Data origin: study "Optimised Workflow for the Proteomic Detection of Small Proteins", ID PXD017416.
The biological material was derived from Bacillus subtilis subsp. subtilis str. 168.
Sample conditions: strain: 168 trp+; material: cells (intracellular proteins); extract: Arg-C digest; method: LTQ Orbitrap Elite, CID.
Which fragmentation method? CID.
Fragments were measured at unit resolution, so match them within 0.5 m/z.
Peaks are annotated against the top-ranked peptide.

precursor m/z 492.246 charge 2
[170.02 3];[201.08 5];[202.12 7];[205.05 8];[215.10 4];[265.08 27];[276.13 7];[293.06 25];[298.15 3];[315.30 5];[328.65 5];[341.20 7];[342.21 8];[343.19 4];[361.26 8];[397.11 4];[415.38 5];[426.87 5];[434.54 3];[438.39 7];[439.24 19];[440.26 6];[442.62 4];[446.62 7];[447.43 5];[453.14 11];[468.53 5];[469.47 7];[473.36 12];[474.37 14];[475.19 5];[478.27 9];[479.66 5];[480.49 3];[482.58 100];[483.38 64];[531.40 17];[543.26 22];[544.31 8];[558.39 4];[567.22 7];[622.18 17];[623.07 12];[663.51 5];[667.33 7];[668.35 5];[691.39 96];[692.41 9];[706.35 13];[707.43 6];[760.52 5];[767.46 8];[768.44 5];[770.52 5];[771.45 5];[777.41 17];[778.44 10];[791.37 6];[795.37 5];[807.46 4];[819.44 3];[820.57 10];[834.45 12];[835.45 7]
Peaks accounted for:
m/z 361.26: y3
m/z 474.37: y4
m/z 531.40: y5
m/z 691.39: y6
m/z 820.57: y7
m/z 293.06: b2
m/z 453.14: b3
m/z 706.35: b6-H2O
m/z 819.44: b7-H2O
m/z 265.08: a2
m/z 475.19: y4 isotope
m/z 692.41: y6 isotope
m/z 707.43: b6-H2O isotope
Peptide: YEC[+57.0215]GITIK, secure
PTMs: carbamidomethylation on C3 | Chemical formula: C43H70N10O14S | Matched intensity: 32% | Cleavages seen: 5 of 7 | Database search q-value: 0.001 | From protein: Translation initiation factor IF-2 (infB, P17889) | Protein positions: 687-694 | Species: Bacillus subtilis | Precursor neutral mass: 982.477 Da | Termini: one end was not made by the enzyme | Order taken from the database: T6-K8